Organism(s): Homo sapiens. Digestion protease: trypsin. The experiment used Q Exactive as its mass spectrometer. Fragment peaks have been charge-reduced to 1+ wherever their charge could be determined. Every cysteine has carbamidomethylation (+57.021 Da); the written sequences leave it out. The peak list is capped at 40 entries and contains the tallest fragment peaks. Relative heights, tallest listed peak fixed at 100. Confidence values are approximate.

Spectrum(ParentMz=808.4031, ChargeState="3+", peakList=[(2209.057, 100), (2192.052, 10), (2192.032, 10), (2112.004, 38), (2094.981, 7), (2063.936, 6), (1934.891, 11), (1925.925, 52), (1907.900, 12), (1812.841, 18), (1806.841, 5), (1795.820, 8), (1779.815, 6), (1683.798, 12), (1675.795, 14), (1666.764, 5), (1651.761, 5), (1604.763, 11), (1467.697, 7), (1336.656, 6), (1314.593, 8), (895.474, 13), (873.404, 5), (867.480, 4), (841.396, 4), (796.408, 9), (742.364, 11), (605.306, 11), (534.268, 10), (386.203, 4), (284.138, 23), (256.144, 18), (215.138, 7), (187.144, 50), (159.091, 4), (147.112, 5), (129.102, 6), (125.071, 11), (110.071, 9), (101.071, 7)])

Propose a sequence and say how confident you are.
TIPWLENRVPENTMHAMQQK 99%

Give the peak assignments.
101.071  Imm-Q
110.071  Imm-H
129.102  y1-H2O
147.112  y1
159.091  Imm-W
187.144  a2
215.138  b2
256.144  internal-PW-CO
284.138  internal-PW
386.203  y3-NH3
534.268  y4
605.306  y5
742.364  y6
796.408  internal-PWLENR
873.404  y7
1314.593  y11
1666.764  y14-NH3
1683.798  y14
1795.820  y15-NH3
1812.841  y15
1907.900  y16-H2O
1925.925  y16
2094.981  y17-NH3
2112.004  y17
2192.032  y18-NH3
2209.057  y18

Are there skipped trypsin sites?
1 skipped, after R8.

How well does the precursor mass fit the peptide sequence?
The deviation from the calculated m/z of 808.4035 is -0.5 ppm.